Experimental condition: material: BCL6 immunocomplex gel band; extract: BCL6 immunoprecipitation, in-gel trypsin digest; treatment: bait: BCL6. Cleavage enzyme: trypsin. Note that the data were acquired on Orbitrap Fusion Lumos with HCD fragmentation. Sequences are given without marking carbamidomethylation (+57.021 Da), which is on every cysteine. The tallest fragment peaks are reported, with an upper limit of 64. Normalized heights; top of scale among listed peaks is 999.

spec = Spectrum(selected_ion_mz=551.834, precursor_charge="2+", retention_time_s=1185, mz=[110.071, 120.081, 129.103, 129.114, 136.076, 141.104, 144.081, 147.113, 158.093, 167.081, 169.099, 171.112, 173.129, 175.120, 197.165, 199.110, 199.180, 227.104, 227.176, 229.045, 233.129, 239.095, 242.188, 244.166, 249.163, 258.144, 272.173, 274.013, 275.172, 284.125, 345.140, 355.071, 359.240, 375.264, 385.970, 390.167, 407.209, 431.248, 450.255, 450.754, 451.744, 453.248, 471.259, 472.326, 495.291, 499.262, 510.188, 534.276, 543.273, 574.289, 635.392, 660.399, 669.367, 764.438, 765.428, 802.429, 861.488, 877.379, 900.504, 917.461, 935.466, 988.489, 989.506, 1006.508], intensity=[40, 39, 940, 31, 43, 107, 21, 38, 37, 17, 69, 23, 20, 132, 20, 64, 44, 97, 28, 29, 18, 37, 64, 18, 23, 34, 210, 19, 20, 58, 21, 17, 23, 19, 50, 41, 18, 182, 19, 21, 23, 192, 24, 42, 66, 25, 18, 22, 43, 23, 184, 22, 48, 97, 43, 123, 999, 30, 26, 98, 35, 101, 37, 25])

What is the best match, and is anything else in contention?
1. IKPEYLALR - 99%

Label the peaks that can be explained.
* 861.49 = y7+
* 635.39 = y5+
* 431.25 = y7++
* 175.12 = y1+
* 764.44 = y6+
* 495.29 = y8++
* 242.19 = b2+
* 136.08 = Y immonium
* 472.33 = y4+
* 390.17 = int. PEY
* 158.09 = y1-NH3+
* 129.11 = R immonium
* 359.24 = y3+
* 574.29 = int. PEYLA

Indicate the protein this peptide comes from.
Polynucleotide 5'-hydroxyl-kinase NOL9 (NOL9, Q5SY16), residues 254 to 262.

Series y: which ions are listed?
y1, y3, y4, y5, y6, y7 and y8.

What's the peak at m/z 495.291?
You are looking at y8++ at m/z 495.291, which corresponds to the last 8 residues (KPEYLALR), charge 2+.

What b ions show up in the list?
b2.